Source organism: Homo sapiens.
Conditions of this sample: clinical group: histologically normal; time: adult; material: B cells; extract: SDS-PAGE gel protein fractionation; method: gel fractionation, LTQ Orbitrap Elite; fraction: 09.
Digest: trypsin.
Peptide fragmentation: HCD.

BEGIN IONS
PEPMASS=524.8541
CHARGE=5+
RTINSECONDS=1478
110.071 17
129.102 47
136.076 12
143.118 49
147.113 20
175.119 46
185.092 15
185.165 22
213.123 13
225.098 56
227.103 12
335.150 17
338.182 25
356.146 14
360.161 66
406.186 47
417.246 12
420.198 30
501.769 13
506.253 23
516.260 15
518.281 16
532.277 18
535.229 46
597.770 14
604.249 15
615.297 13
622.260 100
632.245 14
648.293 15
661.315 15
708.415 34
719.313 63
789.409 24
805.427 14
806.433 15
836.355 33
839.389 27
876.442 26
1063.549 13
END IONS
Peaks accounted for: 110.071 [immonium H], 175.119 [y1+], 185.092 [PS internal], 225.098 [b2+], 227.103 [PE internal], 335.150 [y2+], 338.182 [b3+], 356.146 [PEE internal], 360.161 [y6++], 406.186 [y3+], 420.198 [b7++], 535.229 [y4+], 597.770 [b10++], 604.249 [y5-H2O+], 622.260 [y5+], 719.313 [y6+], 839.389 [b7+]
Best candidate: SHLKEEDPEEPRKPASAPSEAC(cam)R - good
Mods: carbamidomethylation on C22
Monoisotopic mass: 2619.2347 Da
Share of listed intensity explained: 56%
From protein: Rho family-interacting cell polarization regulator 2 (RIPOR2, Q9Y4F9)
Residues: 498-520
Precursor neutral mass: 2619.234 Da
Stretches of unproven order: S1-H2, K4-D7, P8-E10, P11-A17